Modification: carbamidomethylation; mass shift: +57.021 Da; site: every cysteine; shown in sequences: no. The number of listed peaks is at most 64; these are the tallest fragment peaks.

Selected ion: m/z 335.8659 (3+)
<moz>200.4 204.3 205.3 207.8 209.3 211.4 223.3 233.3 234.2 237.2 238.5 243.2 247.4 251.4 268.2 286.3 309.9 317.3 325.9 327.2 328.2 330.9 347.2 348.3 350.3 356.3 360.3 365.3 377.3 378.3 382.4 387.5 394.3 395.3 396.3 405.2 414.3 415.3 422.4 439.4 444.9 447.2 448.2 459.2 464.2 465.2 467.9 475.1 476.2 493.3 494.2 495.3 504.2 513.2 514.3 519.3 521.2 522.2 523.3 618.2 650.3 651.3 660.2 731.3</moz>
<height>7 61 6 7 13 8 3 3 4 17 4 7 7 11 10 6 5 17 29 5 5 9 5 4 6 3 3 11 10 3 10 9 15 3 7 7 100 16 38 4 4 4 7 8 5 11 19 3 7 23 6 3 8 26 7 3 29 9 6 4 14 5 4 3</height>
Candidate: AGNIHVPIGK
Probability correct: 99%
Elemental formula: C45H76N14O12; Precursor mass error: -0.8 ppm; Backbone bonds with an ion: 7 of 9; From protein: Large ribosomal subunit protein uL1 (rplA, Q06797); Species: Bacillus subtilis; Observed mass: 1004.576 Da; Order taken from the database: G2-N3, G9-K10
Peak identities: 204.3 [y2 +GK], 317.3 [y3 +I], 414.3 [y4 +P], 513.2 [y5 +V], 650.3 [y6 +H], 325.9 [y6²⁺], 382.4 [y7²⁺ +I], 467.9 [y9²⁺ +GN], 243.2 [b3 +AGN], 356.3 [b4 +I], 493.3 [b5 +H], 415.3 [y4 isotope], 494.2 [b5 isotope], 514.3 [y5 isotope], 651.3 [y6 isotope]

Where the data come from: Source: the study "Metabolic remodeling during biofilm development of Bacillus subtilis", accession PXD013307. Taxonomy: Bacillus subtilis subsp. subtilis NCIB 3610 = ATCC 6051 = DSM 10. Sample details: strain: NCIB 3610; material: pellicle biofilm cells; time: 28 h. Proteolysis: trypsin. Fragmentation technique: HCD. Low-resolution MS/MS; allow 0.5 m/z on fragment masses.